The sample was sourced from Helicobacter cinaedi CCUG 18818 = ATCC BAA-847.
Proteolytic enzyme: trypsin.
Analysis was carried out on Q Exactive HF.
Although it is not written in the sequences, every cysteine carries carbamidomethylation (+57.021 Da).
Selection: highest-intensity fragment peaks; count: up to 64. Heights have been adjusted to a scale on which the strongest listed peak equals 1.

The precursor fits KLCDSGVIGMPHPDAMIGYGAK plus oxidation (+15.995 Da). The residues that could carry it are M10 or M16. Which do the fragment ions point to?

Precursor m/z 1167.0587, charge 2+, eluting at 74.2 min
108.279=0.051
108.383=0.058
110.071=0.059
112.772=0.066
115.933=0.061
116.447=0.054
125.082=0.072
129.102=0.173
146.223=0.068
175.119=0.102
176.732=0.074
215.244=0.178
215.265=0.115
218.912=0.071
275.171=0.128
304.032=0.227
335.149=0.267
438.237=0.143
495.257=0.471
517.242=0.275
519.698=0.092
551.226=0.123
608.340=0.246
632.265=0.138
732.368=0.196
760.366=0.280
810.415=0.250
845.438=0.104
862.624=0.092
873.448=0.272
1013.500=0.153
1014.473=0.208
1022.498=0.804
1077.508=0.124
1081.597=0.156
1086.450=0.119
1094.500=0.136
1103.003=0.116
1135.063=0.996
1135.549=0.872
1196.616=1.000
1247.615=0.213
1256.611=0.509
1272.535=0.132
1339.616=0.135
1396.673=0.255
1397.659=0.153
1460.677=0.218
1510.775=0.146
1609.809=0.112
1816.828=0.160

The location is M10: KLCDSGVIGM[+15.9949]PHPDAMIGYGAK. The fragment evidence, y8 at 810.415, y10 at 1022.498 and y12 at 1256.611, agrees with M10 but not with M16.

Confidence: 0.99
Fragment matches: Imm-H 110.071, y1-H2O 129.102, y3 275.171, y4 438.237, y5 495.257, b4 517.242, y6 608.340, a7 732.368, b7 760.366, y8 810.415, b8 873.448, y10 1022.498, b10 1077.508, y21-NH3++ 1094.500, y21++ 1103.003, precursor-CH4SO++ 1135.063, b12-CH4SO 1247.615, y12 1256.611, y14-CH4SO 1396.673, y14 1460.677